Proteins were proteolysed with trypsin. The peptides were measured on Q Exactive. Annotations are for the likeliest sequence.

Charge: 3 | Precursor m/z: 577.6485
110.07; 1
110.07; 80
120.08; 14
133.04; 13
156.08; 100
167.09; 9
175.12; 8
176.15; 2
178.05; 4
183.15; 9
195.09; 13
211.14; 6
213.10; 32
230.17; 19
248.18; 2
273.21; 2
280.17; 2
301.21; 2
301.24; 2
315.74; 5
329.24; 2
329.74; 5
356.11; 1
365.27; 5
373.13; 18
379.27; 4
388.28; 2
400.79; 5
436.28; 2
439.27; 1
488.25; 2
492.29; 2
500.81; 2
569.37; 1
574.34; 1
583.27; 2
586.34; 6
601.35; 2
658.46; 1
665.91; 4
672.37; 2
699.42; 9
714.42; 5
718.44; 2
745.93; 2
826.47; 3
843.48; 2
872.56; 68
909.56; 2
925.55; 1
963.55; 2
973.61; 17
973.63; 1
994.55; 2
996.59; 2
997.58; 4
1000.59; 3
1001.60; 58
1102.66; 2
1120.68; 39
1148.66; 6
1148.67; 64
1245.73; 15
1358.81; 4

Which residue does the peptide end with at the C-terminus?
H, that is, histidine.

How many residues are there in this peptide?
It contains 11 residues.

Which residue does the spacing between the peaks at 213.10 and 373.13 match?
For a gap of 160.03, the match is cysteine (C) with carbamidomethylation, with residue mass 160.03.

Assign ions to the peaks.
[(156.08, "y1 +H"), (213.10, "y2 +G"), (373.13, "y3 +C(+57.02)"), (583.27, "y5 +PL"), (301.21, "b1 +(+229.16)-A"), (658.46, "b2 +K(+229.16)"), (329.74, "b2++"), (379.27, "b3++ +V"), (872.56, "b4 +D"), (1001.60, "b5 +E"), (1148.67, "b6 +F"), (1245.73, "b7 +P"), (1358.81, "b8 +L"), (195.09, "y2-H2O"), (492.29, "b5-H2O++"), (273.21, "a1"), (973.61, "a5"), (1120.68, "a6"), (183.15, "int. PL-CO"), (211.14, "int. PL"), (110.07, "Imm-H"), (120.08, "Imm-F"), (133.04, "Imm-C(cam)"), (230.17, "cleaved tag")]

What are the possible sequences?
(+229.16)-AK(+229.16)VDEFPLC(+57.02)GH
Match confidence: 99%

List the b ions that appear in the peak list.
b1, b2, b3, b4, b5, b6, b7 and b8.

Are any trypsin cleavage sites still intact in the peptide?
Count: 1. Location: after K2.